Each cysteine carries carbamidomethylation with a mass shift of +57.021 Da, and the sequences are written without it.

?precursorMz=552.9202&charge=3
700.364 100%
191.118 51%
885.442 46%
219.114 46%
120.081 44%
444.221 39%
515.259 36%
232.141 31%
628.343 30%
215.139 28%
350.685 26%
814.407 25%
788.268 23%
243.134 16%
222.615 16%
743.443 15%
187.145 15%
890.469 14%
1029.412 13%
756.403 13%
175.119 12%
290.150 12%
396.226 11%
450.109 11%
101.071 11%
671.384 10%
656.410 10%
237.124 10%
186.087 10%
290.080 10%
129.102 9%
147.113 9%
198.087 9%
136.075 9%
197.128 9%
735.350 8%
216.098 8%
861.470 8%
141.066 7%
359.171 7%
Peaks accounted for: 101.071 (imm(Q)) | 175.119 (y(1)) | 222.615 (y(4)++) | 232.141 (y(2)) | 290.080 (b(2)) | 396.226 (internal-PGLQ) | 444.221 (y(4)) | 450.109 (b(3)) | 515.259 (y(5)) | 628.343 (y(6)) | 756.403 (y(7)) | 788.268 (b(7)) | 1029.412 (b(9))
Top candidate: CQ[Deamidated]CPSPGLQLAPDGR (0.99)
Modified residues: deamidation on Q2; Formula: C67H109N21O24S2; Calculated monoisotopic mass: 1655.7396 Da; Error: -0.5 ppm; Intensity explained: 31%; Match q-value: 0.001; From protein: Nephronectin (NPNT, Q6UXI9); Protein positions: 151-165; Species: Homo sapiens; Order not fixed by the main ion series: C1-Q2, P4-G7, P12-D13

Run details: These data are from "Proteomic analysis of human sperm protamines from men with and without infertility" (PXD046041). The sample was taken from Homo sapiens. Sample conditions: material: sperm; extract: acid-extracted protamines, gel bands of protamine 1 and 2. Digestion: trypsin. The peptides were measured on Orbitrap Fusion Lumos.